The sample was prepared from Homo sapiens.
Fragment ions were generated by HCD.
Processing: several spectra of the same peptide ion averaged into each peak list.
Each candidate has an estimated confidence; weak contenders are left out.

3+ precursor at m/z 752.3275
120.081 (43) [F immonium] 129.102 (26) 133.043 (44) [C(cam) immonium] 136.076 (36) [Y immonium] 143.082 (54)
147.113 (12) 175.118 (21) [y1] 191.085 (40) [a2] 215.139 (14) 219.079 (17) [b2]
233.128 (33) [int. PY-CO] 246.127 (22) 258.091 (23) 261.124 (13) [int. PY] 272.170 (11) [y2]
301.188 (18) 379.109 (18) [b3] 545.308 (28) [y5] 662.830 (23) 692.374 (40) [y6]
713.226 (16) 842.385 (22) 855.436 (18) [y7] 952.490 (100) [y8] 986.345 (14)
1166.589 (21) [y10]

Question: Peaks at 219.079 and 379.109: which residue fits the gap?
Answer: Gap 160.030: cysteine (C) with carbamidomethylation, residue mass 160.031.

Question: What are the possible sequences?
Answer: SMC[Carbamidomethyl]IGC[Carbamidomethyl]DHQDVPYFTATPR
ID confidence: 99%

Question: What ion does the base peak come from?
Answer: The identity of the m/z 952.490 peak is y8: the last 8 residues (PYFTATPR), charge 1+.